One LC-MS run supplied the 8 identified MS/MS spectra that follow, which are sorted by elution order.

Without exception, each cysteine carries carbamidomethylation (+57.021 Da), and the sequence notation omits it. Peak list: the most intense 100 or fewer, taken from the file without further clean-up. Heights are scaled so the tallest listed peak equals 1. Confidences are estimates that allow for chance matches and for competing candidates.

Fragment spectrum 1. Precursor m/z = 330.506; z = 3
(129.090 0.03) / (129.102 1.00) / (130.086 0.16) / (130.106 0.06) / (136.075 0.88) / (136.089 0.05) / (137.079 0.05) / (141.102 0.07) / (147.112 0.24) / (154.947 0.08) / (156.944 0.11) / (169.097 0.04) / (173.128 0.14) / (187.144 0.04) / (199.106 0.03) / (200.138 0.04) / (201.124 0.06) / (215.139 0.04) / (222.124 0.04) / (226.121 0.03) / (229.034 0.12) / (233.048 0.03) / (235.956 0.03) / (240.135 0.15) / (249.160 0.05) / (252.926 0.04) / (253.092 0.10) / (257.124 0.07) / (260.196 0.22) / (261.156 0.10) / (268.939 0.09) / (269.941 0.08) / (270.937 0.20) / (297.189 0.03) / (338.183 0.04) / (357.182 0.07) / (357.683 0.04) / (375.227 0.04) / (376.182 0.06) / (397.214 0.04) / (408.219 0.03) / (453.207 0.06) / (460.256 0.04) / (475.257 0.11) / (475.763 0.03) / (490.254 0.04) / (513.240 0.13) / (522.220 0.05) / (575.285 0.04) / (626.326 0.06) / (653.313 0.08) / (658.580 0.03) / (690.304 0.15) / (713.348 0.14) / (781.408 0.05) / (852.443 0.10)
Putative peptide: YLSLHDNK
Confidence: confident, 99%
Molecular formula: C44H68N12O14
Backbone bonds with an ion: 6 of 7
Peak identities: y1 (147.11), y2 (261.16), y3 (376.18), y4 (513.24), y4(2+) (257.12), y5 (626.33), y6(2+) (357.18), y1-18 (129.10), y1-17 (130.09), a2 (249.16), internal-SLH (338.18), internal-SLHD (453.21), imm(Y) (136.08), y1-18 isotope (130.11), imm(Y) isotope (137.08), y6(2+) isotope (357.68)

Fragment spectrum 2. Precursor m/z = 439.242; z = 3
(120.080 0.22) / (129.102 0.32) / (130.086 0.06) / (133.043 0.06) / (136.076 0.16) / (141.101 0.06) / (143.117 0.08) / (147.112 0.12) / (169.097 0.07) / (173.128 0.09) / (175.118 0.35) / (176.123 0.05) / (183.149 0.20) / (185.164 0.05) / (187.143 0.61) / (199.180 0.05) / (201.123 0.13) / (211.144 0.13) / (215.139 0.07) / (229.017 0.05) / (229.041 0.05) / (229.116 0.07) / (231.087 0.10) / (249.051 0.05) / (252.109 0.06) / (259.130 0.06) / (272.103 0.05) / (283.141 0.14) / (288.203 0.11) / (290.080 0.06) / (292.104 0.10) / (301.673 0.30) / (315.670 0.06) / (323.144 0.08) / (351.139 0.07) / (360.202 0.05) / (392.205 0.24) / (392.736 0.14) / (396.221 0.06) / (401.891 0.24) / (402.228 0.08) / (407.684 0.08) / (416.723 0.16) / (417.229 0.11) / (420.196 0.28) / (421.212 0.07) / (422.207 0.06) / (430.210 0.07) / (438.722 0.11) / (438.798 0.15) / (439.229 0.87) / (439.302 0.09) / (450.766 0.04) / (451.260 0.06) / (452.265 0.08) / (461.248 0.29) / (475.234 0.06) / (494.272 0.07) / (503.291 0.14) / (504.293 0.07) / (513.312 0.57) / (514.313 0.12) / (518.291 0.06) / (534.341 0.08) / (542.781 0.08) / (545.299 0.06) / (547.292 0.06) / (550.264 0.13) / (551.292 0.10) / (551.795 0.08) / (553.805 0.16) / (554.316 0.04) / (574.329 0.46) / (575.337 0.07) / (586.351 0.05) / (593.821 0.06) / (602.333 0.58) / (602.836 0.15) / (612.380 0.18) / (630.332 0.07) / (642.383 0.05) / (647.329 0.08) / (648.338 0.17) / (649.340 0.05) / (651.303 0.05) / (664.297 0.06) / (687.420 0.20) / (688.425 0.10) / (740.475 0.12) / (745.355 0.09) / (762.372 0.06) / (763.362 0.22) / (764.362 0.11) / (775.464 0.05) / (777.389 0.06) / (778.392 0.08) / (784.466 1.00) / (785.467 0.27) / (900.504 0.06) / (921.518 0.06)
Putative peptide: TLNSCKVPQIR
Confidence: confident, 99%
Molecular formula: C55H98N18O17S
Backbone bonds with an ion: 8 of 10
Peak identities: y1 (175.12), y2 (288.20), y4 (513.31), y5 (612.38), y6 (740.48), y7 (900.50), y8(2+) (494.27), y9(2+) (551.29), b2 (215.14), y9-17(2+) (542.78), a2 (187.14), internal-SCKV (475.23), imm(C(cam)) (133.04), y1 isotope (176.12), y4 isotope (514.31), y9(2+) isotope (551.80)
Probable co-eluting peptide: LPANHPLLTGQR (3+), giving b2 (211.14), b4 (396.22), y4 (461.25), y5 (574.33), b6 (630.33), y7 (784.47), y8 (921.52)

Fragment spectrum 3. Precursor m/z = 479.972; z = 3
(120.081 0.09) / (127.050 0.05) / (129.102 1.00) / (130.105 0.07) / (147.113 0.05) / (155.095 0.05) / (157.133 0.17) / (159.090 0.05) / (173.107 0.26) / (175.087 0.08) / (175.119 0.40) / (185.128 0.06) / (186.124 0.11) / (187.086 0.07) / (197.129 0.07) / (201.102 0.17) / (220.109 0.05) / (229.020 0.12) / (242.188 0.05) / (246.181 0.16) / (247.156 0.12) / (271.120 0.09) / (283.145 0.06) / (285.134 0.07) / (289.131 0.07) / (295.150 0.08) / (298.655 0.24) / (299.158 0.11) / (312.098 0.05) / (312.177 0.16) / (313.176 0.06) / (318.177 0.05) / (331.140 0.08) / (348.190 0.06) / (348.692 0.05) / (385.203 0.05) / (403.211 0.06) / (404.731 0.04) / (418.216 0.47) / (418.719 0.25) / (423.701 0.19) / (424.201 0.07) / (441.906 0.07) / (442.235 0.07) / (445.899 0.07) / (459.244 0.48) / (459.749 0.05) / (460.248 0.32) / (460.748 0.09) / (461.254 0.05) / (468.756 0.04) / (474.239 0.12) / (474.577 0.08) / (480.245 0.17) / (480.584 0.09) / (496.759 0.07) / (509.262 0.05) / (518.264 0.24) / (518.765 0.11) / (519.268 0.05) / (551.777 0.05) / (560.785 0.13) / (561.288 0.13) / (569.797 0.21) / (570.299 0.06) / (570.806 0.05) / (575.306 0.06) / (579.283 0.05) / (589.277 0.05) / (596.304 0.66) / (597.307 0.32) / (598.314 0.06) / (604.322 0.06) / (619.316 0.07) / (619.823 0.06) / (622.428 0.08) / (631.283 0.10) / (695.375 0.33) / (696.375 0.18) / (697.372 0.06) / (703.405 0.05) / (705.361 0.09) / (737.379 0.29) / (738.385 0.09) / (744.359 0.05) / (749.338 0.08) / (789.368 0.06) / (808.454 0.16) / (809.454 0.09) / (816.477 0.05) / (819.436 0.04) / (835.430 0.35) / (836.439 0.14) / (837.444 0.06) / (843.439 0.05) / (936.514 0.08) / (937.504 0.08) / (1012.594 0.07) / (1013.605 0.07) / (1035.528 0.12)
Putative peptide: AIIKPVIVDKDVK
Confidence: fairly confident, 90%
Molecular formula: C67H120N16O18
Backbone bonds with an ion: 7 of 12
Peak identities: y1 (147.11), y2 (246.18), y5 (604.32), y6 (703.41), y7 (816.48), y9 (1012.59), b2 (185.13), b6 (622.43), y1-18 (129.10), a2 (157.13), y1-18 isotope (130.11), y9 isotope (1013.61)

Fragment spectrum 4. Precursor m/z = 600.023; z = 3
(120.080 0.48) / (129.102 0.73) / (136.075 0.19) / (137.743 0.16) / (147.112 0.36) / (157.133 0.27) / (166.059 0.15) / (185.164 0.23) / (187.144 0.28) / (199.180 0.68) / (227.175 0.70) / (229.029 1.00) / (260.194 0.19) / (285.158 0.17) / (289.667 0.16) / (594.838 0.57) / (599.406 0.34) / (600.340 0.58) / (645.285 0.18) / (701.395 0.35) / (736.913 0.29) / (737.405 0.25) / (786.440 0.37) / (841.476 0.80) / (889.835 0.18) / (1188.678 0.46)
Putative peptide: LLVAGGVPLHPQSPLATK
Confidence: fairly confident, 90%
Molecular formula: C83H140N22O22
Backbone bonds with an ion: 6 of 17
Peak identities: y1 (147.11), y8 (841.48), y11 (1188.68), y11(2+) (594.84), y14(2+) (701.40), y15(2+) (736.91), y16(2+) (786.44), b2 (227.18), y1-18 (129.10), a2 (199.18)

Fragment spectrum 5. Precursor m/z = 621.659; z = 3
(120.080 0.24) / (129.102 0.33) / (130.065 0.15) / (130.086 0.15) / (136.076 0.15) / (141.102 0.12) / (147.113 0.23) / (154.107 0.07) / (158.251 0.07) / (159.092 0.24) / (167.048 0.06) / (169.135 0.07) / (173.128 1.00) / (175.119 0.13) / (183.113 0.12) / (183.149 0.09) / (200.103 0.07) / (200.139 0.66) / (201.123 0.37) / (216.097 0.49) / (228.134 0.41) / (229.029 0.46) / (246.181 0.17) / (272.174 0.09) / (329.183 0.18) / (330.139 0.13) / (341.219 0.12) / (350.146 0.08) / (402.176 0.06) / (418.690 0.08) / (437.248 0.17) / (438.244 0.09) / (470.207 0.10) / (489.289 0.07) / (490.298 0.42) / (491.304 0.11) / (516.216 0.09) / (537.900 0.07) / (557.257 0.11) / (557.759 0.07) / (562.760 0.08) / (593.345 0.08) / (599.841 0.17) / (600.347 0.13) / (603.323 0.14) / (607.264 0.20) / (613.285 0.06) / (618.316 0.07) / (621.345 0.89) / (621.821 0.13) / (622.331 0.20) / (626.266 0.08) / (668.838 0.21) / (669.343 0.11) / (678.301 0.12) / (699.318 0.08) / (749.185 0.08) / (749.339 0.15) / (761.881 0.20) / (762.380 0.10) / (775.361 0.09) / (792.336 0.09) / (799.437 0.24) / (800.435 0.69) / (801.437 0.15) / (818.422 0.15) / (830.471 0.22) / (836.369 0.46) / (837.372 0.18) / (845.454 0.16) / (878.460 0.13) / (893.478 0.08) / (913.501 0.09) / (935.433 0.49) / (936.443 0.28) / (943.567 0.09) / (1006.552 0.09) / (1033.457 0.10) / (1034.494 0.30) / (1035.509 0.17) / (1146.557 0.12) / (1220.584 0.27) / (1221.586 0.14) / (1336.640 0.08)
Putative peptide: NLIWTNDKTTADPFVK
Confidence: confident, 99%
Molecular formula: C85H131N21O26
Backbone bonds with an ion: 9 of 15
Peak identities: y1 (147.11), y2 (246.18), y4 (490.30), y8 (878.46), y9 (1006.55), y11(2+) (618.32), y12(2+) (668.84), y13(2+) (761.88), y14(2+) (818.42), b2 (228.13), b3 (341.22), y1-18 (129.10), y1-17 (130.09), a2 (200.14), internal-WTN (402.18), imm(F) (120.08), imm(W) (159.09), y4 isotope (491.30), y12(2+) isotope (669.34), y13(2+) isotope (762.38)

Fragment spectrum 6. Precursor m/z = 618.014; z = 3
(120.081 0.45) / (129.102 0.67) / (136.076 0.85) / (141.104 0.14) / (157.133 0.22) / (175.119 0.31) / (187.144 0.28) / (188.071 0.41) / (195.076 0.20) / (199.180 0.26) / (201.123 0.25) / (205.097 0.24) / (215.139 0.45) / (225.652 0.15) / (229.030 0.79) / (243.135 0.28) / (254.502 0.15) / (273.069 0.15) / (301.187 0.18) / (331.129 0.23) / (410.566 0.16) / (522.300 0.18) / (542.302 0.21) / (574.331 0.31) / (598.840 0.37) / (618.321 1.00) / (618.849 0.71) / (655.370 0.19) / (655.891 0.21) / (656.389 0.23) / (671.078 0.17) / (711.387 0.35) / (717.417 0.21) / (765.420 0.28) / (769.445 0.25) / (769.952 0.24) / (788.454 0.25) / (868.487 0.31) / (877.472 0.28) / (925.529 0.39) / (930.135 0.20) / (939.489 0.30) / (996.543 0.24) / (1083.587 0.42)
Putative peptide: VSQDLLLSAHSTLQLAR
Confidence: fairly confident, 90%
Molecular formula: C80H138N24O26
Backbone bonds with an ion: 7 of 16
Peak identities: y1 (175.12), y7 (788.45), y8 (925.53), y9 (996.54), y10 (1083.59), y10(2+) (542.30), y11(2+) (598.84), y12(2+) (655.37), b7 (769.45), y16-17(2+) (868.49)

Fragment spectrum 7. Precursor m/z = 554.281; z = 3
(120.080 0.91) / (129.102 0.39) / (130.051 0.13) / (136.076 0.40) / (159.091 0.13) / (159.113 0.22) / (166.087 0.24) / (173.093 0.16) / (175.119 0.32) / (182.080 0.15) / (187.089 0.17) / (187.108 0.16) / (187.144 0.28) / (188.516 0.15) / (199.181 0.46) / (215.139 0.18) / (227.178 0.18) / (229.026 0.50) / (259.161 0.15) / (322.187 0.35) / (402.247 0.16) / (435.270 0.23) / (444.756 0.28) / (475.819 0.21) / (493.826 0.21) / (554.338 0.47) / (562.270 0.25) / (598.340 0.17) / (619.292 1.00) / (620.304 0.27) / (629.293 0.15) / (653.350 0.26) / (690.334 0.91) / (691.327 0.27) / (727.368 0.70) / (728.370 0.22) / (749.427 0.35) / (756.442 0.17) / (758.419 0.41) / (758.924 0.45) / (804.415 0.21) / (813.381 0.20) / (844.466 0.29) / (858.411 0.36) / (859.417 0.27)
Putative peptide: AHILYEMLAGCVQR
Confidence: confident, 99%
Molecular formula: C72H117N21O20S2
Backbone bonds with an ion: 10 of 13
Peak identities: y1 (175.12), y3 (402.25), y4 (562.27), y5 (619.29), y6 (690.33), b3 (322.19), b4 (435.27), b5 (598.34), b6 (727.37), b7 (858.41), imm(Y) (136.08), b6 isotope (728.37), b7 isotope (859.42)

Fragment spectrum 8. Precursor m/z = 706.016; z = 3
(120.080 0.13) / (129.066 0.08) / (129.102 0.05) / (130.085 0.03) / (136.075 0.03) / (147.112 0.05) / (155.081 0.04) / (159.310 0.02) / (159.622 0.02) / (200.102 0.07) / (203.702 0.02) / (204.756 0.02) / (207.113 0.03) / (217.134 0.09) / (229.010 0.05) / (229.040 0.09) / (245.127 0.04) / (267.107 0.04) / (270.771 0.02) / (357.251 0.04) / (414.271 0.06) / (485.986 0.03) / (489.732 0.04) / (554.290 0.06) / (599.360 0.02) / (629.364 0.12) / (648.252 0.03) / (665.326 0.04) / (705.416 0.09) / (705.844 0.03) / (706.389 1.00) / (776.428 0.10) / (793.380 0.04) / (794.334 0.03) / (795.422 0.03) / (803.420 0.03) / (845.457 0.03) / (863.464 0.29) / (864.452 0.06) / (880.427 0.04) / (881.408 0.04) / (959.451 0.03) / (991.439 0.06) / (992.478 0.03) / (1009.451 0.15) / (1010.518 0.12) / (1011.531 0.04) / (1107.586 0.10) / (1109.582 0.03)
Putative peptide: GAALDVHESEPFSFSQGPLK
Confidence: confident, 99%
Molecular formula: C95H142N24O31
Backbone bonds with an ion: 12 of 19
Peak identities: y1 (147.11), y3 (357.25), y4 (414.27), y6 (629.36), y7 (776.43), y8 (863.46), y9 (1010.52), y10 (1107.59), y10(2+) (554.29), b2 (129.07), b3 (200.10), b8 (793.38), b9 (880.43), b10 (1009.45), y1-18 (129.10), y1-17 (130.09), y8-18 (845.46), b10-18 (991.44), internal-GP (155.08), internal-PF-28 (217.13), internal-PF (245.13), internal-HE (267.11), imm(F) (120.08), y9 isotope (1011.53)

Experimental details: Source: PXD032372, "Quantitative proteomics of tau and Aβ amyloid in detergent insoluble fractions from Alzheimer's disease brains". This sample is of Homo sapiens origin. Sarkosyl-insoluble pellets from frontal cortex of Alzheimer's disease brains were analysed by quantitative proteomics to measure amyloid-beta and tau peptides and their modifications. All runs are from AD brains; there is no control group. Experimental condition: material: frontal cortex; clinical group: Alzheimer's disease. Proteins were digested with trypsin. Acquired on Orbitrap Eclipse with HCD.